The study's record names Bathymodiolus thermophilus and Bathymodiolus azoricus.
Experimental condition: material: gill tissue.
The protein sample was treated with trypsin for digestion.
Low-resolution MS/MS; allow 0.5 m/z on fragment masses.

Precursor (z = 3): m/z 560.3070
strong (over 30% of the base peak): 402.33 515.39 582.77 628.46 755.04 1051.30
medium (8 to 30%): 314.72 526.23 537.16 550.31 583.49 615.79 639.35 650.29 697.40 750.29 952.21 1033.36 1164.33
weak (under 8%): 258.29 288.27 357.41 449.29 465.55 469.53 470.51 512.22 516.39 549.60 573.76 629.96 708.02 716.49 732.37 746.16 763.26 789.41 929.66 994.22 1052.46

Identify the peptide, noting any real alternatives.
{"GIDYTSISDVIINLR": "99%"}

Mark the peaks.
288.27 [y2]; 402.33 [y3]; 515.39 [y4]; 628.46 [y5]; 314.72 [y5^2]; 929.66 [y8]; 465.55 [y8^2]; 615.79 [y11^2]; 697.40 [y12^2]; 755.04 [y13^2]; 449.29 [b4]; 550.31 [b5]; 750.29 [b7]; 526.23 [b10^2]; 582.77 [b11^2]; 639.35 [b12^2]; 732.37 [b7-18]; 573.76 [b11-18^2]; 516.39 [y4 isotope]

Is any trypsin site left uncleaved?
There are none.

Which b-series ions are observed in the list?
b4, b5, b7, b10, b11 and b12.